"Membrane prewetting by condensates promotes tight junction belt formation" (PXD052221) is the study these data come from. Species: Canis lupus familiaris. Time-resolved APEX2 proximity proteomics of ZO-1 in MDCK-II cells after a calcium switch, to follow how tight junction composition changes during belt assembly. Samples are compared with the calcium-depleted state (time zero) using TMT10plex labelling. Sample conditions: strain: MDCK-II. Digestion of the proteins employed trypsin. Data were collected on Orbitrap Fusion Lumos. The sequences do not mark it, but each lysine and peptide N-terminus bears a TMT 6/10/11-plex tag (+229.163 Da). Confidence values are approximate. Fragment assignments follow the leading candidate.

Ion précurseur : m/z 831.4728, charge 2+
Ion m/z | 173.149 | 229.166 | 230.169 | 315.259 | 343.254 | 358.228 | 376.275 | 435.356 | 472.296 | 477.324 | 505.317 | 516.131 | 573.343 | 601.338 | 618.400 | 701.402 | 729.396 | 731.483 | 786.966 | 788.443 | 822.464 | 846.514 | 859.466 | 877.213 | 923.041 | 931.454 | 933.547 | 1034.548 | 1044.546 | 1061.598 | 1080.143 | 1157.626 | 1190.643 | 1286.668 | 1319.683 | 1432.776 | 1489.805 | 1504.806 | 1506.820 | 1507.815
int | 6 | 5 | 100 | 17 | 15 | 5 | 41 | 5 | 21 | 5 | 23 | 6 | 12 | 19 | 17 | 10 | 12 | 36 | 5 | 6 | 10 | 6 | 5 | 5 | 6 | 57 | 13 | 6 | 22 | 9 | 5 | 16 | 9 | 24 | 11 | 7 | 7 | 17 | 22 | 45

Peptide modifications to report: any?
Negative.

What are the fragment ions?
{"tag ion": 230.169, "b6": 931.454, "y1": 376.275, "y4": 731.483, "b9": 1286.668, "y2": 505.317, "b7": 1044.546, "b2": 472.296, "b3": 601.338, "a1": 315.259, "y3": 618.400, "b8": 1157.626, "b1": 343.254, "y6": 933.547, "b4": 729.396, "a3": 573.343, "y9": 1319.683, "a4": 701.402, "precursor-18(2+)": 822.464, "y7": 1061.598, "y8": 1190.643, "y5": 846.514}

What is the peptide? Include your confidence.
LEEQSDLLEK
Confidence: firm